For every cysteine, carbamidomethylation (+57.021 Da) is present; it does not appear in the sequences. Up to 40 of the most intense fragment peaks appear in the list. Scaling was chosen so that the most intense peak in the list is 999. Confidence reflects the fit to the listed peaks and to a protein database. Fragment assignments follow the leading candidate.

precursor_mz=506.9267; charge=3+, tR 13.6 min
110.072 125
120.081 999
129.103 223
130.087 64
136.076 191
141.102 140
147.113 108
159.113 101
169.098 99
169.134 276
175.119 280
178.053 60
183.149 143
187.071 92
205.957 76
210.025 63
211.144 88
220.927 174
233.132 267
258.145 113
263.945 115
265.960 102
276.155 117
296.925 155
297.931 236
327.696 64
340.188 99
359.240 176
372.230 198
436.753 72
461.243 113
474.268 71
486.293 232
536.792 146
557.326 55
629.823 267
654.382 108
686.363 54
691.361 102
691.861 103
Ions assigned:
y1 +R	175.119
y3 +IA	359.240
y4 +D	474.268
y6^2 +IR	372.230
y7^2 +E	436.753
y9^2 +AE	536.792
y11^2 +GE	629.823
y12^2 +L	686.363
a2	233.132
Candidate: M[Oxidation]LGEAEEIRDIAR
Confidence: 99%
Close rivals: -
Modified residues: oxidation on M1; Mass error: +4.9 ppm; Matched intensity: 24%; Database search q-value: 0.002; Neutral mass: 1517.758 Da; Cleavage: one end was not made by the enzyme

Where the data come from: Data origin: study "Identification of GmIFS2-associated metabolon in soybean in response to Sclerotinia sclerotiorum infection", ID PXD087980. The specimen is from Glycine max. The study looks for proteins that associate with soybean isoflavone synthase 2 (GmIFS2) in stems infected with Sclerotinia sclerotiorum, to characterise the isoflavonoid metabolon linked to glyceollin biosynthesis. GmIFS2-YFP transgenic plants were pulled down with anti-GFP beads and compared with wild-type extracts spiked with recombinant YFP, with three biological replicates per group. Sample conditions: strain: Williams 82; material: stem; genotype: GmIFS2-YFP transgenic; treatment: Sclerotinia sclerotiorum infection; extract: anti-GFP co-immunoprecipitation. Proteins were proteolysed with trypsin. The spectra were recorded on Q Exactive.